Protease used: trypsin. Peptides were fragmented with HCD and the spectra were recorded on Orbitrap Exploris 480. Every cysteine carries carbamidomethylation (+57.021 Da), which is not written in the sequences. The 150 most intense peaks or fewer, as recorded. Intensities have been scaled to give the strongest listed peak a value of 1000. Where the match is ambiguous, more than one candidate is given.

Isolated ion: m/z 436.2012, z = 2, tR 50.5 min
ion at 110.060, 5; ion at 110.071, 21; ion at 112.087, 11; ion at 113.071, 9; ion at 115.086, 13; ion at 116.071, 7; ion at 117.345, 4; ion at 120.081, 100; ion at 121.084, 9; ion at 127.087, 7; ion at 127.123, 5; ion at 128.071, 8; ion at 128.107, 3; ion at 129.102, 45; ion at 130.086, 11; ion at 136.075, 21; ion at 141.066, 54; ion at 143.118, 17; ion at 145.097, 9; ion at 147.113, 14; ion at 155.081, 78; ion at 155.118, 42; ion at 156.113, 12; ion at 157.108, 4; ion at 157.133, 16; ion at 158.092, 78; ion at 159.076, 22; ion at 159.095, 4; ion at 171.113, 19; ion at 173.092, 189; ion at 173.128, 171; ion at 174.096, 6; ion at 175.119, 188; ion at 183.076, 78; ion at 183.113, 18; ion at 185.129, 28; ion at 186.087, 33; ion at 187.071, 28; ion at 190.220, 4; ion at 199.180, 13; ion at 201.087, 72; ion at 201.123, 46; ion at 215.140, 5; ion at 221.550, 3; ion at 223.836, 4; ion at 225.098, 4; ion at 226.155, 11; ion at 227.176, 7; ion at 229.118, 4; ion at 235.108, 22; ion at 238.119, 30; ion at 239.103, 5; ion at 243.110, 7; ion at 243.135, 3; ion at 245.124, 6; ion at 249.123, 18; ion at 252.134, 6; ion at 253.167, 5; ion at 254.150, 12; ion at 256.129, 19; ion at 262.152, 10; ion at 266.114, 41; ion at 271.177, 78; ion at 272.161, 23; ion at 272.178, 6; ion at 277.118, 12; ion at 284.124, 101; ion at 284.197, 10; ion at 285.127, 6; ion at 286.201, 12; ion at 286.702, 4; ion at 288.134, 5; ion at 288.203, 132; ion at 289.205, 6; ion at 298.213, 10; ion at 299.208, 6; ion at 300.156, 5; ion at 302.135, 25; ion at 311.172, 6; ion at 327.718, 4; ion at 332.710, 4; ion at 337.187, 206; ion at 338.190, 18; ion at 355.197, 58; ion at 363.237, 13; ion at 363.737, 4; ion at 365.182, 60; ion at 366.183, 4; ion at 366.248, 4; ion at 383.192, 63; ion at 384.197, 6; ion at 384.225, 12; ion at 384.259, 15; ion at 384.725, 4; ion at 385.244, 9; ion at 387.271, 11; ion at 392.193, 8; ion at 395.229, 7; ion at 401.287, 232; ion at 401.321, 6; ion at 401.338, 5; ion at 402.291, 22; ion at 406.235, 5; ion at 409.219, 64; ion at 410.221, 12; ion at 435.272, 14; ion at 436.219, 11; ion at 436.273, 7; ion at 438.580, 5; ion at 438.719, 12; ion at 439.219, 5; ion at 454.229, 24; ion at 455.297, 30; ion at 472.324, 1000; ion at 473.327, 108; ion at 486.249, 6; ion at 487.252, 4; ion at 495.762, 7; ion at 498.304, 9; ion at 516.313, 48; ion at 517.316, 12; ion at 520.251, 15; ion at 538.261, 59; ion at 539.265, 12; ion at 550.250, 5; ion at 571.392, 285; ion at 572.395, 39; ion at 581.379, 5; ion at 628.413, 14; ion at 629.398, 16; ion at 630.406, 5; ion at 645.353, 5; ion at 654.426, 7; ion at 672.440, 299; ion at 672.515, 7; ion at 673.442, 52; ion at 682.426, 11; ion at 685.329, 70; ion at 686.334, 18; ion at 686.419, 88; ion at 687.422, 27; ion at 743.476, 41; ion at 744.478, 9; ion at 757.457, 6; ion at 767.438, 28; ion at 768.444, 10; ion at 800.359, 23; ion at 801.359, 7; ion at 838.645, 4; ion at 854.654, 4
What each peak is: 175.119 y1; 262.152 y2; 409.219 y3; 538.261 y4; 685.329 y5; 800.359 y6; 187.071 b2; 157.108 y1-H2O; 158.092 y1-NH3; 245.124 y2-NH3; 392.193 y3-NH3; 520.251 y4-H2O; 159.076 a2; 112.087 imm. R-NH3; 120.081 imm. F; 121.084 imm. F+i; 159.095 y1-NH3+i; 410.221 y3+i; 539.265 y4+i; 686.334 y5+i; 801.359 y6+i
First choice: ADFEFSR
ID confidence: strong, 90%
Mods: none; Formula: C39H54N10O13; Calculated monoisotopic mass: 870.3872 Da; Mass error: +0.8 ppm; Intensity explained: 14%; Bond coverage: 6 of 6; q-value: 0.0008; Observed mass: 870.388 Da; Stretches of unproven order: none